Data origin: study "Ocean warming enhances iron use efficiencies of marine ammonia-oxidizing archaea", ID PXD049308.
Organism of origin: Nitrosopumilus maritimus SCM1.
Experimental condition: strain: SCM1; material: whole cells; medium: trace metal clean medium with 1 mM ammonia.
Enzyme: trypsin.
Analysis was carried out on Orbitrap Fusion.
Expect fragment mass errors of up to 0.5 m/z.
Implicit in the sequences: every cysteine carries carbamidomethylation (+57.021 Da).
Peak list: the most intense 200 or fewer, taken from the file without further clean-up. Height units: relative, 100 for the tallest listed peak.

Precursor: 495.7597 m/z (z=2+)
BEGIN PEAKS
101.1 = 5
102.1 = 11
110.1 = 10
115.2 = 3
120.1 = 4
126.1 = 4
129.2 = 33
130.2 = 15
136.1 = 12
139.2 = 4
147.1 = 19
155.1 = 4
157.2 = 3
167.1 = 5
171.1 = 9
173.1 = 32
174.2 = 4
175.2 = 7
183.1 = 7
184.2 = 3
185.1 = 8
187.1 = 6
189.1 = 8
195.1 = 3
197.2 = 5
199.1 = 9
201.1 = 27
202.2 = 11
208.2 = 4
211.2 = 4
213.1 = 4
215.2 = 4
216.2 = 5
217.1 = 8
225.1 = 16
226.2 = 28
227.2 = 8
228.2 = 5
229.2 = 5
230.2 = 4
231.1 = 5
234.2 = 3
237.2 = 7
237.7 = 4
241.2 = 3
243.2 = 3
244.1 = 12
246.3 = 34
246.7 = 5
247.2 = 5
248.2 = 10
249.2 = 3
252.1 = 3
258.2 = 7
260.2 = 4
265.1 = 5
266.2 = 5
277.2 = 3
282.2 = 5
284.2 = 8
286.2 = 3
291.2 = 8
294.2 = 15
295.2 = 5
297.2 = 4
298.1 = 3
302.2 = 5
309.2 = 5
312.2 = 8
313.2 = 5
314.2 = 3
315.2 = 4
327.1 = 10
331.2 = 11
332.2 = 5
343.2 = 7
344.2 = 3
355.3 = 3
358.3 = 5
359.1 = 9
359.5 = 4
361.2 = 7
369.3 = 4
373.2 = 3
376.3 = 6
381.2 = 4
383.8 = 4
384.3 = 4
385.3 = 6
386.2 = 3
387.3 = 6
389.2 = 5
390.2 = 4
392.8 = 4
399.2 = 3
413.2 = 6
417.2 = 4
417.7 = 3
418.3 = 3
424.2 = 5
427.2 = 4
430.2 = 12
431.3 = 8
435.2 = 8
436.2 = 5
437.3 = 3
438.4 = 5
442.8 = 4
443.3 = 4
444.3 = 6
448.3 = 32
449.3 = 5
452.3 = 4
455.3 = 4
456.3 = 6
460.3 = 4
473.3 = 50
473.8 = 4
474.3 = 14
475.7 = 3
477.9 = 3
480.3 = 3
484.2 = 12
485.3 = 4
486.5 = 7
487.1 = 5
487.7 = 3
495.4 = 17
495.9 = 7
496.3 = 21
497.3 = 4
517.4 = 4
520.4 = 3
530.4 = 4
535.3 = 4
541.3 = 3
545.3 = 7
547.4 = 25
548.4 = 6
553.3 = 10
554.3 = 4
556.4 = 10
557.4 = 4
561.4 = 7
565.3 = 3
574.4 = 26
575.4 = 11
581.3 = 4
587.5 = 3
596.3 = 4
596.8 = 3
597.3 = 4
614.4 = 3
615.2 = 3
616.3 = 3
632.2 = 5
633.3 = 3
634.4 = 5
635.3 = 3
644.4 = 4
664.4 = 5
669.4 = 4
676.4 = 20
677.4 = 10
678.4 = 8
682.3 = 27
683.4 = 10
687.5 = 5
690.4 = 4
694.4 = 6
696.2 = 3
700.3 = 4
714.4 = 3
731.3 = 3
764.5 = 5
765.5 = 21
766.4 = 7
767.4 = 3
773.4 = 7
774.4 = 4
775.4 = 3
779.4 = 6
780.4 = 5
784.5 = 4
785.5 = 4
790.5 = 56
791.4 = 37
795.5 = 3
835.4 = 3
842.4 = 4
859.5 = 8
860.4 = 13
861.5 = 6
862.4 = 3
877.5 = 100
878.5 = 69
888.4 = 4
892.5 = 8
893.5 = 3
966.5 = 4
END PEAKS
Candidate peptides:
1. ISNEVSDVK - 99%
Modifications: none
Formula: C41H71N11O17
Calculated mass: 989.5029 Da
Bond coverage: 8 of 8
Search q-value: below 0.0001
Protein match: Uncharacterized protein (Nmar_1778, A9A3X4)
Organism: Nitrosopumilus maritimus
Order taken from the database: none
Fragment annotation:
  147.1 y1+
  246.3 y2+
  361.2 y3+
  448.3 y4+
  547.4 y5+
  676.4 y6+
  790.5 y7+
  877.5 y8+
  201.1 b2+
  315.2 b3+
  444.3 b4+
  129.2 y1-H2O+
  859.5 y8-H2O+
  860.4 y8-NH3+
  183.1 b2-H2O+
  427.2 b4-NH3+
  173.1 a2+
  430.2 y8-H2O++ or y4-H2O+
  449.3 y4+ M+1
  548.4 y5+ M+1
  677.4 y6+ M+1
  861.5 y8-NH3+ M+1
  878.5 y8+ M+1